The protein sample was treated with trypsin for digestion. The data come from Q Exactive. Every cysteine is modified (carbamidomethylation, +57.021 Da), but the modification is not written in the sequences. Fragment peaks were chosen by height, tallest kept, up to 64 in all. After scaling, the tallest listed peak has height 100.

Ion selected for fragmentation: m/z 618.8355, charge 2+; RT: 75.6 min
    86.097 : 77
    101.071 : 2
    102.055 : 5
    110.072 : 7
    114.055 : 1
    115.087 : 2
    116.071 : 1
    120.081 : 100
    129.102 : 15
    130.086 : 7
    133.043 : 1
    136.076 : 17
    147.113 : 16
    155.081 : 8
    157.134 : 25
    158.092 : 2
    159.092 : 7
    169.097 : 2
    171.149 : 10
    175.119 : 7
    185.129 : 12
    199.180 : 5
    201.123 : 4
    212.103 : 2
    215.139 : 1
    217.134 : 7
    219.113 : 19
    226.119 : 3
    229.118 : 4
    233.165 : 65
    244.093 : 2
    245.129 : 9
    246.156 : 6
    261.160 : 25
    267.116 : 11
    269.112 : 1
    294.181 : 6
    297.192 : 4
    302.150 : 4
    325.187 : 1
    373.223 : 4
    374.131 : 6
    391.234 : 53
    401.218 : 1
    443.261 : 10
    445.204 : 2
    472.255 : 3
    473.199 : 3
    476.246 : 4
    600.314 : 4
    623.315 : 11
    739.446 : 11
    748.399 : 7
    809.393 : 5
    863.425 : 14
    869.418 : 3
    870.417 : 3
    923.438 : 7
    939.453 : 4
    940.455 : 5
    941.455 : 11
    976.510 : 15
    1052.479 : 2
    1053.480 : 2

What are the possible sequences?
FLIDSNGVPFK - 99%

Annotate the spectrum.
  86.097 imm(L/I)
  120.081 imm(F)
  129.102 y1-H2O
  130.086 y1-NH3
  147.113 y1
  201.123 internal ID-CO
  217.134 internal PF-CO
  229.118 internal ID
  233.165 a2
  245.129 internal PF
  261.160 b2
  294.181 y2
  373.223 y3-H2O
  374.131 internal DSNG
  391.234 y3
  401.218 internal GVPF
  748.399 y7
  863.425 y8
  976.510 y9

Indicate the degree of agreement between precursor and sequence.
We calculate m/z 618.8348, so the error is +1.1 ppm.

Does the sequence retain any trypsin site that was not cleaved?
No site was missed.

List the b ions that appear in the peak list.
b2.